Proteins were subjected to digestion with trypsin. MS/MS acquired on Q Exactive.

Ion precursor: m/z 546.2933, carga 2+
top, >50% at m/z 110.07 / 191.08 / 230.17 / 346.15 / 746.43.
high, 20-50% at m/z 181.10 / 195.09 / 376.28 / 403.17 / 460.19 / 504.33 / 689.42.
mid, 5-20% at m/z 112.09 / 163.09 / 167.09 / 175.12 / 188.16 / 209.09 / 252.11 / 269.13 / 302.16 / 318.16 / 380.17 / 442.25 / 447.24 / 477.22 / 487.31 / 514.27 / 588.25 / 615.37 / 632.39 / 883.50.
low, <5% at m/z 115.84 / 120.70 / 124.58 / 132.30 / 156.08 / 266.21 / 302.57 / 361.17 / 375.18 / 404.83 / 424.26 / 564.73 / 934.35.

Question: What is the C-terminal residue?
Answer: K (lysine).

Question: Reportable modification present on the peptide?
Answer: Yes, the peptide bears acetylation on the N-terminus and a TMT 6/10/11-plex tag on K8.

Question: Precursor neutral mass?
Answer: 1090.572 Da = 2 × (m/z − 1.00728).

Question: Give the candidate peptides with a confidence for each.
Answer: [Acetyl]-MATGGQQK[TMT6plex]
ID confidence: good

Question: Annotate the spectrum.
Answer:
  376.28 y1 +K[TMT6plex]
  504.33 y2 +Q
  632.39 y3 +Q
  689.42 y4 +G
  746.43 y5 +G
  403.17 b4
  460.19 b5 +G
  588.25 b6 +Q
  487.31 y2-NH3
  615.37 y3-NH3
  230.17 whole tag

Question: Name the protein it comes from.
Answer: Solute carrier family 25 member 33 (SLC25A33, Q9BSK2), residues 1 to 8.

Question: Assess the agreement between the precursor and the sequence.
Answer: Error +7.0 ppm vs. calculated m/z 546.2895.